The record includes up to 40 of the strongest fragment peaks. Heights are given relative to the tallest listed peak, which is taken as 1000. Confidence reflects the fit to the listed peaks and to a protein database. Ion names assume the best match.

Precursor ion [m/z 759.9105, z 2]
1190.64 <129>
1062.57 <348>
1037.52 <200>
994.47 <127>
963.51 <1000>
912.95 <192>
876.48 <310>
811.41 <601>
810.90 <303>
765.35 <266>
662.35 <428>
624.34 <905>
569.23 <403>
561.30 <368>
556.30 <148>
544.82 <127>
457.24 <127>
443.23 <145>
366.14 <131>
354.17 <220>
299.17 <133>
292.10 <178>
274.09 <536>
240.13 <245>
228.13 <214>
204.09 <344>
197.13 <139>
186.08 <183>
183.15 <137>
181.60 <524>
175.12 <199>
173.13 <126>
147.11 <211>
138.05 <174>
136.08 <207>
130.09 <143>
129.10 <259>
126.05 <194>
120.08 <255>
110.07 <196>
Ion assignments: y1 = 175.12 | y5 = 561.30 | y6 = 662.35 | y8 = 876.48 | y9 = 963.51 | y10 = 1062.57 | y11 = 1190.64 | b5 = 457.24 | b6 = 556.30 | b3-H2O = 240.13 | a2 = 173.13 | internal AQV = 299.17
Candidate: LSGAQVSTITPTSTR (confidence 99%)
Molecular formula: C63H111N19O24
Calculated monoisotopic mass: 1517.8049 Da
Precursor mass error: +1.0 ppm
Intensity explained: 32%
Cleavages seen: 7 of 14
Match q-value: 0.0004
Source protein: Prolow-density lipoprotein receptor-related protein 1 (LRP1, Q07954)
Position in protein: 214-228
Species: Homo sapiens
Order not shown by the fragments: L1-A4, T8-I9, P11-T14

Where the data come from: Organism of origin: Homo sapiens. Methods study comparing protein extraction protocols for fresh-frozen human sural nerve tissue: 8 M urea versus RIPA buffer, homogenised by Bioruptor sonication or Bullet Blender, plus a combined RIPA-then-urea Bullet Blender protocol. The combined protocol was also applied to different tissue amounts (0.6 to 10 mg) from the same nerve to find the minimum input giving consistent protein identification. Tissue lysed in 8 M urea and/or RIPA buffer (Bioruptor or Bullet Blender), reduced with DTT, alkylated with IAA, ethanol precipitated, Lys-C/trypsin digested; nanoLC C18 on Orbitrap Eclipse, positive DDA, HCD. Conditions of this sample: material: sural nerve tissue, fresh frozen; extract: RIPA buffer then 8 M urea, Bullet Blender; dose: 10000 µg tissue. Proteolysis was carried out with trypsin. The measurements used Orbitrap Eclipse as the mass spectrometer and HCD for fragmentation.